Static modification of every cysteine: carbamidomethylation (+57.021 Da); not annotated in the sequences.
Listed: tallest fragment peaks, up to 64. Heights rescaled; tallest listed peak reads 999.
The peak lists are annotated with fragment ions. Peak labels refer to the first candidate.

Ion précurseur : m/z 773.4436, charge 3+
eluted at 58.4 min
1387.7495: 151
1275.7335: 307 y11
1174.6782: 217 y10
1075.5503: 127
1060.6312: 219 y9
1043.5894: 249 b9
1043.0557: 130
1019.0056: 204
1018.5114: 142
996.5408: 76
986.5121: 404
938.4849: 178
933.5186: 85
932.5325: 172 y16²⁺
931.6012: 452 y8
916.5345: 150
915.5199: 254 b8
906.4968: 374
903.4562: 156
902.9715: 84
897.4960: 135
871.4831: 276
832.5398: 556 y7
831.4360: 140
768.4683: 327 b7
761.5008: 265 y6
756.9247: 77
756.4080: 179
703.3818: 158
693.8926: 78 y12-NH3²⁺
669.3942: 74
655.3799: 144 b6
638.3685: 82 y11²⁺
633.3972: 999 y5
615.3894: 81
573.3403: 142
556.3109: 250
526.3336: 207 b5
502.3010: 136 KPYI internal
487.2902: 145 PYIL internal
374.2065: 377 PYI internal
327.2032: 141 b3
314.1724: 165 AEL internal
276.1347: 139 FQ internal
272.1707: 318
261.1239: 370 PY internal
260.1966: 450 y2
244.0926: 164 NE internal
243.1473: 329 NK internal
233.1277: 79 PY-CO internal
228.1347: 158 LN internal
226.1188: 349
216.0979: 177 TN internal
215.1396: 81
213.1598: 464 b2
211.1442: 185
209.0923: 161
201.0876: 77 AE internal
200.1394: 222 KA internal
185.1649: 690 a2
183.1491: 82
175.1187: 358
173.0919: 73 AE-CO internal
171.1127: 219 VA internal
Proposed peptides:
  VLNKAELFQTNEVAKPYILK (near certain)
Mods: none; Molecular formula: C108H176N26O30; Intensity explained: 63%; Backbone bonds with an ion: 15 of 19; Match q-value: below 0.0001

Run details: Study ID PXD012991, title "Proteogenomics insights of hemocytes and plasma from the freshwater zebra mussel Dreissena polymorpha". The sample was sourced from Dreissena polymorpha. Proteolysis: trypsin. The experiment used Q Exactive as its mass spectrometer.